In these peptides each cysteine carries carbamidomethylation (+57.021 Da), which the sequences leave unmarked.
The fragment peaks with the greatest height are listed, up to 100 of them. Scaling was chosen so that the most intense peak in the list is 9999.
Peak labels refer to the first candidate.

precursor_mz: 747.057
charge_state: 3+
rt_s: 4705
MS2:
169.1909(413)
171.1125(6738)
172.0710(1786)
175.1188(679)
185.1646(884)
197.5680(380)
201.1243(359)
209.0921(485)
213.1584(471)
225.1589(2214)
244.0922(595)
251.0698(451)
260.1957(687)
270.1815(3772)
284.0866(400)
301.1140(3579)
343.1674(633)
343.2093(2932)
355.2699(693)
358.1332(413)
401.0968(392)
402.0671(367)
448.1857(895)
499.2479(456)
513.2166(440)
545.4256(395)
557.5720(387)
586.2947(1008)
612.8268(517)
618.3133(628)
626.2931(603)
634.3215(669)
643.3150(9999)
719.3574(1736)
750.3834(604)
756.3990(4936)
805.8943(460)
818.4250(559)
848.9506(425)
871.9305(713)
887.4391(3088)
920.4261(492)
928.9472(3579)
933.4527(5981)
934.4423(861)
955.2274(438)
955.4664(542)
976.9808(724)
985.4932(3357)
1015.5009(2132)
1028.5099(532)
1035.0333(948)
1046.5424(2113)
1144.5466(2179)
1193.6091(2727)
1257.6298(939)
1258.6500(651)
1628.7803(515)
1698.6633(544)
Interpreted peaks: 175.1188 (y1 +R), 343.2093 (y3 +PA), 586.2947 (y5 +NE), 643.3150 (y6 +G), 756.3990 (y7 +L), 887.4391 (y8 +M), 1015.5009 (y9 +Q), 1144.5466 (y10 +E), 1257.6298 (y11 +I), 750.3834 (y13^2 +NK), 871.9305 (y15^2 +DQ), 928.9472 (y16^2 +N), 985.4932 (y17^2 +L), 1035.0333 (y18^2 +V), 171.1125 (b2 +VA), 270.1815 (b3 +V), 612.8268 (b11^2), 626.2931 (y6-NH3), 499.2479 (y9-H2O^2), 805.8943 (y14-NH3^2), 920.4261 (y16-NH3^2), 976.9808 (y17-NH3^2), 818.4250 (b15-H2O^2), 172.0710 (int GN), 185.1646 (int VL-CO), 213.1584 (int VL), 244.0922 (int DQ), 301.1140 (int GNE), 358.1332 (int NDQ)
Interpretation: VAVLNDQNKIEQMLGNEPAR
Estimated probability: 99%
PTMs: none
Elemental formula: C94H159N29O32S
Intensity explained: 68%
Backbone bonds with an ion: 14 of 19
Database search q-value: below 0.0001
Protein match: Aspartate 1-decarboxylase (panD, P52999)
Location: 105-124
Protein's organism: Bacillus subtilis

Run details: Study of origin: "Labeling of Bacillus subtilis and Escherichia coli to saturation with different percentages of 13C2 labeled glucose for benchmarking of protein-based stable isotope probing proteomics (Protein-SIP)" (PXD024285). Species in the dataset: Escherichia coli and Bacillus subtilis subsp. subtilis 6051-HGW. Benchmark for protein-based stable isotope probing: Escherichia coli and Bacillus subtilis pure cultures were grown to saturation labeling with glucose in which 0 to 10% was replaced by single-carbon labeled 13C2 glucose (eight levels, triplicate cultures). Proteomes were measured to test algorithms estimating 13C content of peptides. The sample: strain: ATCC 6051; material: cells; medium: Bacillus minimal medium with glucose; treatment: glucose-2-13C labeling; dose: 0% 13C2 glucose (natural abundance). Cleavage enzyme: trypsin. Fragmentation: HCD; instrument: Q Exactive Plus.